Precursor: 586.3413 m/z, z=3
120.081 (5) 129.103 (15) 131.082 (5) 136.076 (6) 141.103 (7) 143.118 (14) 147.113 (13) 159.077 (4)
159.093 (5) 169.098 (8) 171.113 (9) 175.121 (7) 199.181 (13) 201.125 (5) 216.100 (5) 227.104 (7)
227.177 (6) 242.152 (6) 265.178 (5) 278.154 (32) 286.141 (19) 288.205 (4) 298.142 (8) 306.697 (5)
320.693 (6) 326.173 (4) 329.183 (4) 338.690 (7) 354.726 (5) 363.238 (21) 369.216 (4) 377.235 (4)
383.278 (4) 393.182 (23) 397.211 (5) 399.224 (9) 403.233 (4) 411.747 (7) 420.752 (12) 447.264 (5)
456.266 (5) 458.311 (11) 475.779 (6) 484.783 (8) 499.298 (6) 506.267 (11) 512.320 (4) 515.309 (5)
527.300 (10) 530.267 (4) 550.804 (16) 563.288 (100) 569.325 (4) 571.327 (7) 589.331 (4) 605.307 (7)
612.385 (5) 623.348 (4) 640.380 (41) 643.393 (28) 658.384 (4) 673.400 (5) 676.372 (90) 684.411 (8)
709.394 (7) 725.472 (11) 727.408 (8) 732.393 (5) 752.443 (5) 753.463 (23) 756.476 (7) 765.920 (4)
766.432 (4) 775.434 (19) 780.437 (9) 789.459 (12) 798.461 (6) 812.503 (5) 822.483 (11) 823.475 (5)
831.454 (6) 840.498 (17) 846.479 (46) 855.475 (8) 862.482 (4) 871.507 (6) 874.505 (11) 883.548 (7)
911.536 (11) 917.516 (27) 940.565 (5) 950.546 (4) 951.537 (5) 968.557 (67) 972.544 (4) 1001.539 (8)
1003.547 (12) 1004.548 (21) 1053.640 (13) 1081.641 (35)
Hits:
- LLREQLSAGLIGIDMK [0.99]
Theoretical neutral mass: 1755.9917 Da
Mass error: +5.9 ppm
Share of listed intensity explained: 72%
Cleavages seen: 14 of 15
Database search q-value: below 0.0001
Residues whose order the peaks leave open: none
Labelled peaks:
| m/z | ion |
|---|---|
| 129.103 | y1-H2O |
| 131.082 | int(SA-CO) |
| 143.118 | int(GL-CO) |
| 147.113 | y1 |
| 159.077 | int(SA) |
| 171.113 | int(GL) |
| 199.181 | a2 |
| 201.125 | int(LS) |
| 216.100 | int(SAG) |
| 227.177 | b2 |
| 242.152 | int(QL) |
| 278.154 | y2 |
| 286.141 | int(GID) |
| 320.693 | b5 2+ |
| 329.183 | int(QLS) |
| 338.690 | y6 2+ |
| 377.235 | b6 2+ |
| 383.278 | b3 |
| 393.182 | y3 |
| 399.224 | int(IGID) |
| 411.747 | b7-H2O 2+ |
| 420.752 | b7 2+ |
| 447.264 | b8-H2O 2+ |
| 456.266 | b8 2+ |
| 475.779 | b9-H2O 2+ |
| 484.783 | b9 2+ |
| 506.267 | y4 |
| 512.320 | b4 |
| 527.300 | int(LREQ) |
| 550.804 | y11-NH3 2+ |
| 563.288 | y5 |
| 612.385 | a5 |
| 623.348 | y12 2+ |
| 640.380 | b5 |
| 676.372 | y6 |
| 725.472 | a6 |
| 753.463 | b6 |
| 765.920 | y14 2+ |
| 789.459 | y7 |
| 812.503 | a7 |
| 822.483 | b7-H2O |
| 823.475 | b7-NH3 |
| 840.498 | b7 |
| 846.479 | y8 |
| 911.536 | b8 |
| 917.516 | y9 |
| 940.565 | a9 |
| 950.546 | b9-H2O |
| 951.537 | b9-NH3 |
| 968.557 | b9 |
| 1004.548 | y10 |
| 1053.640 | a10 |
| 1081.641 | b10 |

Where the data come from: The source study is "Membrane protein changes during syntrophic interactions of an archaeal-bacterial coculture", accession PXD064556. Organisms in this study: Nitratidesulfovibrio vulgaris str. Hildenborough and Methanococcus maripaludis S2. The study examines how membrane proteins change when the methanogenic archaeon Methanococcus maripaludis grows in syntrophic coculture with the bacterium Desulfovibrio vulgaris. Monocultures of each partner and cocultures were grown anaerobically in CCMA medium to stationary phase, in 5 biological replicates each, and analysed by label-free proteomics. Sample details: material: whole cells; medium: CCMA medium, anaerobic, 37 °C; time: stationary phase. Proteins were cut into peptides with trypsin. Spectra from Orbitrap Exploris 480, fragmentation method HCD.